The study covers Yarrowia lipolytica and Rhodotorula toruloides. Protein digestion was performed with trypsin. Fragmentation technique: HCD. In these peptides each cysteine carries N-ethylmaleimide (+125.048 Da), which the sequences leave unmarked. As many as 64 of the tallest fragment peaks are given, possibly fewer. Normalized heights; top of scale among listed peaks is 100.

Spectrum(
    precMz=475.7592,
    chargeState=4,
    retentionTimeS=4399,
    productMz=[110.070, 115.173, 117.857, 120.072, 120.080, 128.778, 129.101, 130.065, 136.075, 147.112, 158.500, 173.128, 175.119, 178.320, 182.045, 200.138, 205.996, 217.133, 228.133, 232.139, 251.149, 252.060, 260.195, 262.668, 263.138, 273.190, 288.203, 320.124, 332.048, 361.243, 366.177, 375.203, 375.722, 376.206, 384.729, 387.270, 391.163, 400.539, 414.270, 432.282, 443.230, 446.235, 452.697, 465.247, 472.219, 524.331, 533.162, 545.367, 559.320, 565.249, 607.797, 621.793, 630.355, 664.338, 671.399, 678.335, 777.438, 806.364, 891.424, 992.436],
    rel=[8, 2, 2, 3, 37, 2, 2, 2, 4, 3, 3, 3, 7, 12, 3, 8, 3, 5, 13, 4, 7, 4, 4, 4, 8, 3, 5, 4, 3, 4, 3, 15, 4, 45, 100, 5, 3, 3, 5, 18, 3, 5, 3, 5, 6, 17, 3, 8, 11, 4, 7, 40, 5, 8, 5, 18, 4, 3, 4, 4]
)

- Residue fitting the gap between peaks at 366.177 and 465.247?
  The gap equals 99.070 and corresponds to valine (V), which has a residue mass of 99.068.

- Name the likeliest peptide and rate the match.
  LHDVPDEHLGEILATLK
Confidence in the match: high

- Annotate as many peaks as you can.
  [(621.793, "b11++"), (678.335, "b12++"), (432.282, "y4"), (110.070, "imm. H"), (545.367, "y5"), (251.149, "b2"), (472.219, "b8++"), (414.270, "y4-H2O"), (465.247, "b4"), (361.243, "y3"), (260.195, "y2"), (273.190, "y5++"), (147.112, "y1"), (806.364, "b7"), (366.177, "b3"), (129.101, "y1-H2O")]

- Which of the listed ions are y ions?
  y1, y2, y3, y4 and y5.

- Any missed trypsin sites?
  Zero.